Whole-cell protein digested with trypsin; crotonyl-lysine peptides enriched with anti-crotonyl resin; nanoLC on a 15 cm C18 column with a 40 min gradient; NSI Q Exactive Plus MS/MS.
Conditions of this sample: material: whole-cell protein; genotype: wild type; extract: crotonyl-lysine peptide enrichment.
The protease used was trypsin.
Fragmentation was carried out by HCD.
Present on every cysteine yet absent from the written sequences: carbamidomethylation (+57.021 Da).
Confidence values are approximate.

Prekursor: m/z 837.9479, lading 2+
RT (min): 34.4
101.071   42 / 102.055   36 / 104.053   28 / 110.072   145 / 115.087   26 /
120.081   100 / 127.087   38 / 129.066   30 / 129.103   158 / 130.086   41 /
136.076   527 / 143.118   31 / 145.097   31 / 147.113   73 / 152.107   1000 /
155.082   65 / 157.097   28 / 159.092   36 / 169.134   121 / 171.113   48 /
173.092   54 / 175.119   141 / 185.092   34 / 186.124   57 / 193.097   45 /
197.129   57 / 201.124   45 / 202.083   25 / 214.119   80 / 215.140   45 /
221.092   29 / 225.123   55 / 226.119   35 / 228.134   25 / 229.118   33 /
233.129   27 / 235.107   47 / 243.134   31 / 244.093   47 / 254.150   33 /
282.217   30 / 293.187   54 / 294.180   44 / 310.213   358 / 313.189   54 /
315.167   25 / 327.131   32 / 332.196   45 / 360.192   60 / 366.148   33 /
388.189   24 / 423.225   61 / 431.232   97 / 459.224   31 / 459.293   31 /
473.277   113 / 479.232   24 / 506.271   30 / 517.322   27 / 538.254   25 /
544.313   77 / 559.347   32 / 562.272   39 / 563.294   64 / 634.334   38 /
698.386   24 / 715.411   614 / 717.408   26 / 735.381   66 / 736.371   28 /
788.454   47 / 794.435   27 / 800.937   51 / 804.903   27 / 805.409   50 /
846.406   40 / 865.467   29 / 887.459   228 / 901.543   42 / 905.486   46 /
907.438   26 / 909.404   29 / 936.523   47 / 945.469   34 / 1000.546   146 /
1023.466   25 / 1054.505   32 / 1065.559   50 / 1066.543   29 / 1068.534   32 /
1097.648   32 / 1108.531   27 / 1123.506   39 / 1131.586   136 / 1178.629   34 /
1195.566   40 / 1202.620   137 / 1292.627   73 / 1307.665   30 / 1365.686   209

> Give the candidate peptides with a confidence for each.
IK[+68.0262]YAMIGDPTGALTR (prob. 99%)

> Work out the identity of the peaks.
- 175.119: y1
- 715.411: y7
- 887.459: y9
- 1000.546: y10
- 1131.586: y11
- 1202.620: y12
- 1365.686: y13
- 310.213: b2
- 473.277: b3
- 544.313: b4
- 698.386: y7-NH3
- 293.187: b2-NH3
- 282.217: a2
- 366.148: YAM internal
- 431.232: K[+68.0262]YA internal
- 479.232: YAMI internal
- 562.272: K[+68.0262]YAM internal
- 104.053: immonium M
- 136.076: immonium Y

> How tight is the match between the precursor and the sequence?
Taking 837.9478 as the calculated m/z, the error equals +0.1 ppm.

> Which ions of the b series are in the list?
b2, b3 and b4.

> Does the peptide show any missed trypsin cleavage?
None were missed.